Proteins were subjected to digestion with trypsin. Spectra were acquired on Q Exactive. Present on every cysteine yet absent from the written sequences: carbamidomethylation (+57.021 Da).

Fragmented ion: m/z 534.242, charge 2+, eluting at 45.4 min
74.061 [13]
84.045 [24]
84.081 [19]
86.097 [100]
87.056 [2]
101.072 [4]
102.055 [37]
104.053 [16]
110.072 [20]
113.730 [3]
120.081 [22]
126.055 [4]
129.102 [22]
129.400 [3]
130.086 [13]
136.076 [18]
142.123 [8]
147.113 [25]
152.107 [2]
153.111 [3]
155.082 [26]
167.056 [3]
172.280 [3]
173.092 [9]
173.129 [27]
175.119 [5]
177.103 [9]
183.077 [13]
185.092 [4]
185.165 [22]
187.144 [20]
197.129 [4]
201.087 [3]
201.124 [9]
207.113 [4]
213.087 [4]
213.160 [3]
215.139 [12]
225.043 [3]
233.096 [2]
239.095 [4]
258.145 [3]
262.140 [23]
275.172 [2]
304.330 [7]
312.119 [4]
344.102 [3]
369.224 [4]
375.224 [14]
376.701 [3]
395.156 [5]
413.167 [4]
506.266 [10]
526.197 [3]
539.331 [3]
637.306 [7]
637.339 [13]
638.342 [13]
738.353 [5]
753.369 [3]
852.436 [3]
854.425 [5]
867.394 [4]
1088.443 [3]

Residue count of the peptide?
Number of residues: 9.

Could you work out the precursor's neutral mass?
Mass (neutral) 1066.469 Da, computed as (m/z − 1.00728) × 2.

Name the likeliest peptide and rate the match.
1. EAETMMLDK (prob. 99%)

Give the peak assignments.
imm(T)	74.06
imm(E-H2O)	84.05
imm(K-NH3)	84.08
imm(L/I)	86.10
a1	102.06
imm(M)	104.05
y1-H2O	129.10
y1-NH3	130.09
y1	147.11
a2	173.09
b2-H2O	183.08
b2	201.09
int. TM	233.10
y2	262.14
b3-H2O	312.12
y3	375.22
b4-H2O	413.17
y4	506.27
y5	637.31
y6	738.35
y7	867.39

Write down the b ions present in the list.
b2.

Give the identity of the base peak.
m/z 86.097: imm(L/I), the immonium ion of leucine or isoleucine.